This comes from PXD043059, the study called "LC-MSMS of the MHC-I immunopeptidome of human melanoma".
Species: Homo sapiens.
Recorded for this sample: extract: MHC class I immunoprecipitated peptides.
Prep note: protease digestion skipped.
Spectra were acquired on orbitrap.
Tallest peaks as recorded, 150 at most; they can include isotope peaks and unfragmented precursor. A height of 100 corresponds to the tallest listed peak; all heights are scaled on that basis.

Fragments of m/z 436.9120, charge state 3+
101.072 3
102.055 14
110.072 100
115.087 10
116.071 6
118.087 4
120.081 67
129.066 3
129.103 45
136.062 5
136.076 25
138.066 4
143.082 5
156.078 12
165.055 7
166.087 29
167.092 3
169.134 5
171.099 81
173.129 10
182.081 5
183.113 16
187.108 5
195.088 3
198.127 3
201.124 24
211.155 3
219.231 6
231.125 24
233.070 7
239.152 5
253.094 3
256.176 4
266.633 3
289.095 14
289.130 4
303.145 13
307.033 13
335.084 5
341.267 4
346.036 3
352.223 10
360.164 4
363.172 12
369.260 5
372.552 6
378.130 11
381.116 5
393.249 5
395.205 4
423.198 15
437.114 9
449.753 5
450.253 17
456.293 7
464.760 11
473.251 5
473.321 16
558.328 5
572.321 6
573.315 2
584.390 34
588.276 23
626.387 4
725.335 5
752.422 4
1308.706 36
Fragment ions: 110.072 = immonium H | 120.081 = immonium F | 166.087 = y1 | 167.092 = y1 isotope | 239.152 = b2-NH3 | 256.176 = b2 | 303.145 = y2 | 341.267 = a3 | 352.223 = b6-H2O^2+ | 360.164 = y3 | 363.172 = y6^2+ | 369.260 = b3 | 423.198 = int HDLG | 456.293 = b4 | 473.251 = y4 | 572.321 = b10^2+ | 584.390 = b5 | 588.276 = y5 | 725.335 = y6
Possible identities:
- RVISKHDLGHF (prob. 99%)
Modifications: none
Share of listed intensity explained: 40%
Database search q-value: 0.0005
From protein: Flavin reductase (NADPH) (BLVRB, P30043)
Organism: Homo sapiens
Residues whose order the peaks leave open: R1-V2